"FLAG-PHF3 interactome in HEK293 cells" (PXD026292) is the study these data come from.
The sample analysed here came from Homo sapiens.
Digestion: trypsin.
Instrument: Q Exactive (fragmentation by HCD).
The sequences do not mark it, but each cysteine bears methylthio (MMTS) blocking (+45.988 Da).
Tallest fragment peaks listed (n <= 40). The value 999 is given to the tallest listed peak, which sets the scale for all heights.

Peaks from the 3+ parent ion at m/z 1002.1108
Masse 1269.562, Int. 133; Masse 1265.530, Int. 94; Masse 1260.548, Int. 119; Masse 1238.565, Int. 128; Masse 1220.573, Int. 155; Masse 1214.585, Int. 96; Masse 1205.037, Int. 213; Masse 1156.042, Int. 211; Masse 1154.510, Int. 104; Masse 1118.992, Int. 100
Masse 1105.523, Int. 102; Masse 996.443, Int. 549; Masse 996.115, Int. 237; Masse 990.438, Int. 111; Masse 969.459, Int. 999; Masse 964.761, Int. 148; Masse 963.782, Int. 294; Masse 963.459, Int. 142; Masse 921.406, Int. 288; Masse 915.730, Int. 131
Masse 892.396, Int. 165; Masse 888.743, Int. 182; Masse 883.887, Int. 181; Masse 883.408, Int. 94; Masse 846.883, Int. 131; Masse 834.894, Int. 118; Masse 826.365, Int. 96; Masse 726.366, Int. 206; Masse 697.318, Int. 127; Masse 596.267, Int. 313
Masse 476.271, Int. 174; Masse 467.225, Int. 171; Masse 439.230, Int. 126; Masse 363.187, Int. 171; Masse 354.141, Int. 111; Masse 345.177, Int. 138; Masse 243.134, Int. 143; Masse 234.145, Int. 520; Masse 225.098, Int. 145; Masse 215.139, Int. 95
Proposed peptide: IESHETANLQDDRNS(ph)QSSSVSYLESK [0.95]
PTMs: phosphorylation on S15
Molecular formula: C119H191N36O53P
Calculated mass: 3003.3095 Da
Precursor mass error: +0.4 ppm
Cleavages seen: 13 of 25
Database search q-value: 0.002
From protein: PHD finger protein 3 (PHF3, Q92576)
Protein positions: 459-484
Order not fixed by the main ion series: I1-E2, N8-D11, R13-S15, Q16-V20, S21-Y22, S25-K26
Peak labels:
mz,ion
215.139,a2
225.098,int(SH)
234.145,y2
243.134,b2
345.177,y3-H2O
354.141,int(ESH)
363.187,y3
439.230,a4
467.225,b4
476.271,y4
596.267,b5
697.318,b6
726.366,y6
826.365,y14²⁺
834.894,y15-H3PO4²⁺
846.883,b15-H3PO4²⁺
883.887,y15²⁺
892.396,y23³⁺
921.406,y24³⁺
969.459,precursor-H3PO4³⁺
996.115,precursor-H2O³⁺
996.443,precursor-NH3³⁺
1105.523,b10-H2O
1118.992,y19²⁺
1154.510,y20²⁺
1156.042,y21-H3PO4²⁺
1205.037,y21²⁺
1214.585,y11
1238.565,b11
1260.548,y22-H2O²⁺
1269.562,y22²⁺